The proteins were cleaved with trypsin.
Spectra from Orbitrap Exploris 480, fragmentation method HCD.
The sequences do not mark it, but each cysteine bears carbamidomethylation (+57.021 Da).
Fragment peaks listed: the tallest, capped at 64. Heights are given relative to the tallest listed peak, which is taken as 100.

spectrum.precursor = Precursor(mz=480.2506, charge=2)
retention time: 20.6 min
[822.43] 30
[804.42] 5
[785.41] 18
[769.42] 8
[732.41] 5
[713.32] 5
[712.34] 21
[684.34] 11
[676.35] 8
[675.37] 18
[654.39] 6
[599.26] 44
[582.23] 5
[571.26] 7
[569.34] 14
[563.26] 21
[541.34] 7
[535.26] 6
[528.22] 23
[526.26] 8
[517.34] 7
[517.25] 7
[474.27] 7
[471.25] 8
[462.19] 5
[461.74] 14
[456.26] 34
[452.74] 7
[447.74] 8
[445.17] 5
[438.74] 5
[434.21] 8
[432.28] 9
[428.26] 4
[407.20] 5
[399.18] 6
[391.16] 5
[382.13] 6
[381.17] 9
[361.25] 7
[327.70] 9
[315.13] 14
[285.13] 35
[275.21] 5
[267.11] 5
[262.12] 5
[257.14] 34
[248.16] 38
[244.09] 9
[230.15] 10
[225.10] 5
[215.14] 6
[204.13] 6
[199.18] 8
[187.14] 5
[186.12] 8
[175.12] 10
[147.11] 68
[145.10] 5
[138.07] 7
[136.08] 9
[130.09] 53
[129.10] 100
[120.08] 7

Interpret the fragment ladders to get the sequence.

The neutral mass of the precursor (m/z 480.2506, 2+) is 958.487 Da.

Series: y; read from: C-terminus; start: water plus a proton (19.018):
y1 147.11: +128.09 = K
y2 248.16: +101.05 = T
y3 361.25: +113.09 = L/I
y4 432.28: +71.03 = A
y6 675.37: +243.09 = possibly D + Q, or E + N, or G + W
y7 822.43: +147.06 = F
Gap between the last y ion and the whole peptide (MH+): 137.06 = H

Series: b; read from: N-terminus; start: a proton (1.007):
b2 285.13: +284.12 = possibly F + H
b3 399.18: +114.05 = N
b4 528.22: +129.04 = E
b5 599.26: +71.04 = A
b6 712.34: +113.08 = L/I
Delta mass, final b ion to full peptide (MH+ minus water): 229.14 = possibly K + T

The peptide matched here is HFNEALTK; its mass is calculated as 958.487 Da. Note that the steps do not separate L from I.

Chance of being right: 99%
Interpreted peaks:
m/z 147.11: y1
m/z 248.16: y2
m/z 361.25: y3
m/z 432.28: y4
m/z 675.37: y6
m/z 822.43: y7
m/z 285.13: b2
m/z 399.18: b3
m/z 528.22: b4
m/z 599.26: b5
m/z 712.34: b6
m/z 407.20: b7++
m/z 129.10: y1-H2O
m/z 130.09: y1-NH3
m/z 230.15: y2-H2O
m/z 804.42: y7-H2O
m/z 381.17: b3-H2O
m/z 582.23: b5-NH3
m/z 257.14: a2
m/z 571.26: a5
m/z 684.34: a6
m/z 471.25: parent-H2O++
m/z 187.14: int. LT-CO
m/z 215.14: int. LT
m/z 244.09: int. NE
m/z 262.12: int. FN
m/z 315.13: int. NEA
m/z 391.16: int. FNE
m/z 120.08: immonium F
Probable co-eluting peptide: RLGELTDHELKK (3+, m/z 480.27): y2 275.21, b4 456.26, b5 569.34, y5 654.39, y6 769.42, b7 785.41